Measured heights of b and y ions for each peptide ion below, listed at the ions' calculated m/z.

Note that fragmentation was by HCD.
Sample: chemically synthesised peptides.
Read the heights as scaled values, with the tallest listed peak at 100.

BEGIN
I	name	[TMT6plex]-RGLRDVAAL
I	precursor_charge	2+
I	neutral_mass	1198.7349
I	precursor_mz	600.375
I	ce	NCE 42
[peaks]
'132.102': 32 (y1)
'203.139': 32 (y2)
'356.743': 44 (b4²⁺)
'386.271': 21 (b1)
'414.256': 100 (b5²⁺)
'443.293': 3 (b2)
'463.790': 24 (b6²⁺)
'499.309': 35 (b7²⁺)
'534.827': 35 (b8²⁺)
'556.377': 9 (b3)
'644.373': 9 (y6)
'757.457': 6 (y7)
'814.478': 41 (y8)
END

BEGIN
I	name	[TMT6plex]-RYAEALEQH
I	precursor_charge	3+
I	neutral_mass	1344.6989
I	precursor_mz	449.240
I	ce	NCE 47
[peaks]
'156.077': 100 (y1)
'193.639': 13 (b1²⁺)
'275.171': 3 (b2²⁺)
'310.690': 10 (b3²⁺)
'375.211': 82 (b4²⁺)
'386.271': 16 (b1)
'410.729': 30 (b5²⁺)
'467.271': 4 (b6²⁺)
'549.335': 4 (b2)
'620.372': 9 (b3)
'749.414': 85 (b4)
'820.451': 31 (b5)
'933.536': 3 (b6)
'1062.578': 3 (b7)
END

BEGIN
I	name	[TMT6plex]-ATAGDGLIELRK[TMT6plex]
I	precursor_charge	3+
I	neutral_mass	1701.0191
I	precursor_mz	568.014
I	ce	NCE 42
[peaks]
'266.692': 4 (y2²⁺)
'301.207': 51 (b1)
'323.234': 90 (y3²⁺)
'376.276': 78 (y1)
'387.755': 4 (y4²⁺)
'402.255': 28 (b2)
'444.297': 5 (y5²⁺)
'473.292': 19 (b3)
'500.839': 4 (y6²⁺)
'529.350': 100 (y7²⁺)
'530.314': 17 (b4)
'532.377': 3 (y2)
'586.864': 3 (y8²⁺)
'615.374': 6 (y9²⁺)
'645.341': 54 (b5)
'645.461': 8 (y3)
'650.893': 11 (y10²⁺)
'663.883': 4 (b11²⁺)
'701.417': 19 (y11²⁺)
'702.362': 70 (b6)
'815.446': 44 (b7)
'887.588': 4 (y5)
'928.530': 8 (b8)
'1000.672': 1 (y6)
'1057.573': 6 (b9)
'1170.657': 2 (b10)
'1172.720': 3 (y8)
'1229.741': 6 (y9)
'1300.779': 4 (y10)
'1401.826': 1 (y11)
END

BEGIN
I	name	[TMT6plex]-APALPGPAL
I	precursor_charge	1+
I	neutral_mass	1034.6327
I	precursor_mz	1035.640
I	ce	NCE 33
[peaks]
'300.192': 13 (y3)
'301.207': 36 (b1)
'357.213': 6 (y4)
'398.260': 4 (b2)
'454.266': 61 (y5)
'469.297': 54 (b3)
'567.350': 8 (y6)
'582.381': 100 (b4)
'679.434': 2 (b5)
'735.440': 8 (y8)
'736.456': 7 (b6)
'904.545': 2 (b8)
END

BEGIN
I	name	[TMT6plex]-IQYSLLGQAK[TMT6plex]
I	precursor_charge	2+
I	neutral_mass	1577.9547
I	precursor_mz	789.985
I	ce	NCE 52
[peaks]
'343.254': 100 (b1)
'376.276': 24 (y1)
'447.313': 14 (y2)
'471.313': 68 (b2)
'575.371': 2 (y3)
'632.393': 7 (y4)
'634.376': 23 (b3)
'721.408': 23 (b4)
'745.477': 2 (y5)
'834.492': 4 (b5)
'947.576': 1 (b6)
END

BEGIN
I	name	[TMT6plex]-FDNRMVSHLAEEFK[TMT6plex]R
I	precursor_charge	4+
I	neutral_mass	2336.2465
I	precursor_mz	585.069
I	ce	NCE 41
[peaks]
'175.119': 87 (y1)
'340.226': 23 (y3²⁺)
'377.239': 27 (b1)
'381.708': 18 (b4²⁺)
'404.748': 26 (y4²⁺)
'467.582': 3 (b10³⁺)
'469.269': 6 (y5²⁺)
'492.266': 100 (b2)
'496.763': 4 (b6²⁺)
'504.787': 13 (y6²⁺)
'540.279': 19 (b7²⁺)
'561.329': 19 (y7²⁺)
'606.308': 7 (b3)
'608.808': 46 (b8²⁺)
'616.003': 61 (y13³⁺)
'629.859': 14 (y8²⁺)
'665.350': 11 (b9²⁺)
'673.375': 28 (y9²⁺)
'700.869': 6 (b10²⁺)
'721.719': 9 (b14³⁺)
'722.909': 12 (y10²⁺)
'765.390': 8 (b11²⁺)
'788.429': 14 (y11²⁺)
'808.488': 4 (y4)
'829.912': 6 (b12²⁺)
'937.530': 4 (y5)
'1008.568': 7 (y6)
END

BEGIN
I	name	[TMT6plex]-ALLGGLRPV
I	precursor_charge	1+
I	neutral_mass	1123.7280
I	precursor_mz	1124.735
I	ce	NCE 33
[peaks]
'215.139': 7 (y2)
'301.207': 18 (b1)
'371.240': 7 (y3)
'414.291': 37 (b2)
'527.375': 55 (b3)
'541.346': 7 (y5)
'584.397': 21 (b4)
'598.367': 7 (y6)
'641.418': 38 (b5)
'711.451': 6 (y7)
'754.502': 47 (b6)
'910.604': 100 (b7)
END

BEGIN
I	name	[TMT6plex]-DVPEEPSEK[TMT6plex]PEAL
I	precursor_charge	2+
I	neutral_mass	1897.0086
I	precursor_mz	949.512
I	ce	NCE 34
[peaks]
'345.197': 100 (b1)
'429.234': 5 (y4)
'444.266': 53 (b2)
'541.318': 3 (b3)
'670.361': 7 (b4)
'735.398': 10 (b9²⁺)
'786.492': 7 (y5)
'799.404': 11 (b5)
'848.446': 5 (b11²⁺)
'883.964': 3 (b12²⁺)
'915.535': 1 (y6)
'1002.567': 1 (y7)
'1099.620': 10 (y8)
'1112.531': 2 (b8)
'1228.662': 1 (y9)
'1454.758': 6 (y11)
END

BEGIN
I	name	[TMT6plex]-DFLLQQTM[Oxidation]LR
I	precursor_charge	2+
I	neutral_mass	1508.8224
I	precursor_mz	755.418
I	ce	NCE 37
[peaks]
'175.119': 54 (y1)
'288.203': 16 (y2)
'345.197': 57 (b1)
'435.238': 1 (y3)
'492.266': 59 (b2)
'536.286': 3 (y4)
'583.324': 5 (y9²⁺)
'605.350': 100 (b3)
'664.345': 4 (y5)
'718.434': 93 (b4)
'792.403': 5 (y6)
'846.492': 79 (b5)
'905.487': 5 (y7)
'974.551': 28 (b6)
'1018.571': 3 (y8)
'1075.599': 14 (b7)
'1165.640': 5 (y9)
'1222.634': 2 (b8)
'1335.718': 2 (b9)
END

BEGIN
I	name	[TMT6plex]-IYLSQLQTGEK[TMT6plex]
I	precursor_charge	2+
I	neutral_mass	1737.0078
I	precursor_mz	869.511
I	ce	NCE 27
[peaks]
'343.254': 100 (b1)
'376.276': 33 (y1)
'506.318': 33 (b2)
'619.402': 33 (b3)
END

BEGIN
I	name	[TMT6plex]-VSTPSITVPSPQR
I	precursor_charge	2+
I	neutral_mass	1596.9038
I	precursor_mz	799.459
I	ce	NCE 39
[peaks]
'175.119': 58 (y1)
'329.239': 99 (b1)
'400.230': 21 (y3)
'416.271': 93 (b2)
'449.261': 18 (y8²⁺)
'517.318': 100 (b3)
'584.315': 49 (y5)
'683.383': 17 (y6)
'701.403': 38 (b5)
'784.431': 25 (y7)
'814.487': 21 (b6)
'897.515': 28 (y8)
'915.535': 68 (b7)
'984.547': 13 (y9)
'1014.603': 38 (b8)
'1081.600': 69 (y10)
'1182.648': 18 (y11)
'1269.680': 58 (y12)
END

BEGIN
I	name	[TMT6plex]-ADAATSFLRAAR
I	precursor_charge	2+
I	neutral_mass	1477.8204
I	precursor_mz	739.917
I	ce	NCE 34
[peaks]
'175.119': 45 (y1)
'246.156': 6 (y2)
'301.207': 29 (b1)
'317.193': 18 (y3)
'416.234': 100 (b2)
'487.271': 30 (b3)
'532.304': 25 (y10²⁺)
'558.308': 27 (b4)
'581.825': 21 (b9²⁺)
'617.343': 4 (b10²⁺)
'652.862': 11 (b11²⁺)
'659.356': 19 (b5)
'733.447': 4 (y6)
'746.388': 31 (b6)
'893.457': 22 (b7)
'921.526': 6 (y8)
'1006.541': 11 (b8)
'1063.601': 17 (y10)
'1178.628': 5 (y11)
'1233.679': 6 (b10)
END

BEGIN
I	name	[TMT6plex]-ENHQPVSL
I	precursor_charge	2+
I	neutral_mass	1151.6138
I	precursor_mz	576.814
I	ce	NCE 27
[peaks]
'219.134': 7 (y2)
'369.690': 73 (b4²⁺)
'415.255': 67 (y4)
'418.217': 22 (b5²⁺)
'467.751': 100 (b6²⁺)
'511.267': 24 (b7²⁺)
'543.314': 7 (y5)
'610.315': 24 (b3)
'738.373': 98 (b4)
END

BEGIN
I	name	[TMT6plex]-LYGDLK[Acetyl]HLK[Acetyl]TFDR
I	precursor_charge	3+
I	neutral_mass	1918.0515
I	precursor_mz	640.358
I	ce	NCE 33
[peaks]
'175.119': 82 (y1)
'290.146': 7 (y2)
'343.254': 19 (b1)
'411.229': 2 (y6²⁺)
'437.214': 12 (y3)
'479.759': 81 (y7²⁺)
'481.281': 8 (b6²⁺)
'506.318': 9 (b2)
'538.262': 44 (y4)
'549.811': 57 (b7²⁺)
'563.339': 5 (b3)
'564.812': 19 (y8²⁺)
'606.353': 18 (b8²⁺)
'621.354': 22 (y9²⁺)
'678.366': 95 (b4)
'691.406': 17 (b9²⁺)
'707.378': 3 (y11²⁺)
'708.367': 93 (y5)
'741.930': 2 (b10²⁺)
'788.910': 6 (y12²⁺)
'791.450': 37 (b5)
'821.452': 100 (y6)
'872.977': 9 (b12²⁺)
'958.510': 56 (y7)
'961.556': 74 (b6)
'1098.615': 2 (b7)
'1128.616': 5 (y8)
END